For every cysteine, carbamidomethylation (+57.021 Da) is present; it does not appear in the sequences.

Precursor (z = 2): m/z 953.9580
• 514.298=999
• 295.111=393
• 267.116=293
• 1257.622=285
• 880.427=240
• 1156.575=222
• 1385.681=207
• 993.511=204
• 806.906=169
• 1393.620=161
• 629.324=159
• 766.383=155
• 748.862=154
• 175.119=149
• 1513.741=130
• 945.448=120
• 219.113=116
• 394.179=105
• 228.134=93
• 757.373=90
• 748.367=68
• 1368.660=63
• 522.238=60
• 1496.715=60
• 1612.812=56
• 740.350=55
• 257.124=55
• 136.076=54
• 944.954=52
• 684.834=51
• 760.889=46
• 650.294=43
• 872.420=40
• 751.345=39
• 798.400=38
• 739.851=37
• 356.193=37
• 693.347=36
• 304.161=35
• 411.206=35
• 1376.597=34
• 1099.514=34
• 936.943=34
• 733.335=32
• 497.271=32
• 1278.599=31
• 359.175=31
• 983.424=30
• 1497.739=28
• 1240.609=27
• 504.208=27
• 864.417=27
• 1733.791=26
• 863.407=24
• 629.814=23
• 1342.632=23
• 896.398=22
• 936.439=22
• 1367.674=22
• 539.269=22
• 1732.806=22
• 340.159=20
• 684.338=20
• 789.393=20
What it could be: {"YMVQQTYLNHDPIER": "99%"}
Modified residues: none | Cleavages seen: 13 of 14 | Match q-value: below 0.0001 | Neutral mass: 1905.901 Da | Residues whose order the peaks leave open: P12-I13
What each peak is:
• 514.298=999 "y4"
• 295.111=393 "b2"
• 267.116=293 "a2"
• 1257.622=285 "y10"
• 880.427=240 "y7"
• 1156.575=222 "y9"
• 1385.681=207 "y11"
• 993.511=204 "y8"
• 806.906=169 "y13^2+"
• 1393.620=161 "b11"
• 629.324=159 "y5"
• 766.383=155 "y6"
• 748.862=154 "y12-NH3^2+"
• 175.119=149 "y1"
• 1513.741=130 "y12"
• 945.448=120 "parent-NH3^2+"
• 219.113=116 "?"
• 394.179=105 "b3"
• 228.134=93 "VQ internal"
• 757.373=90 "y12^2+"
• 748.367=68 "y6-H2O"
• 1368.660=63 "y11-NH3"
• 522.238=60 "b4"
• 1496.715=60 "y12-NH3"
• 1612.812=56 "y13"
• 740.350=55 "?"
• 257.124=55 "QQ internal"
• 136.076=54 "imm. Y"
• 944.954=52 "parent-H2O^2+"
• 684.834=51 "y11-NH3^2+"
• 760.889=46 "?"
• 650.294=43 "b5"
• 872.420=40 "y14^2+"
• 751.345=39 "b6"
• 798.400=38 "y13-NH3^2+"
• 739.851=37 "?"
• 356.193=37 "VQQ internal"
• 693.347=36 "y11^2+"
• 304.161=35 "y2"
• 411.206=35 "?"
• 1376.597=34 "b11-NH3"
• 1099.514=34 "?"
• 936.943=34 "?"
• 733.335=32 "b6-H2O"
• 497.271=32 "y4-NH3"
• 1278.599=31 "b10"
• 359.175=31 "MVQ internal"
• 983.424=30 "?"
• 1497.739=28 "?"
• 1240.609=27 "?"
• 504.208=27 "?"
• 864.417=27 "?"
• 1733.791=26 "?"
• 863.407=24 "y7-NH3"
• 629.814=23 "?"
• 1342.632=23 "?"
• 896.398=22 "b7-H2O"
• 936.439=22 "?"
• 1367.674=22 "y11-H2O"
• 539.269=22 "?"
• 1732.806=22 "b14"
• 340.159=20 "?"
• 684.338=20 "y11-H2O^2+"
• 789.393=20 "?"

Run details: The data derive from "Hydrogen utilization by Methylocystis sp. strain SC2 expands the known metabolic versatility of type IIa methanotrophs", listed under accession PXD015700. The origin of the sample is Methylocystis hydrogenophila. Experimental condition: strain: SC2; material: cells. Cleavage enzyme: trypsin. Note that the instrument was Q Exactive.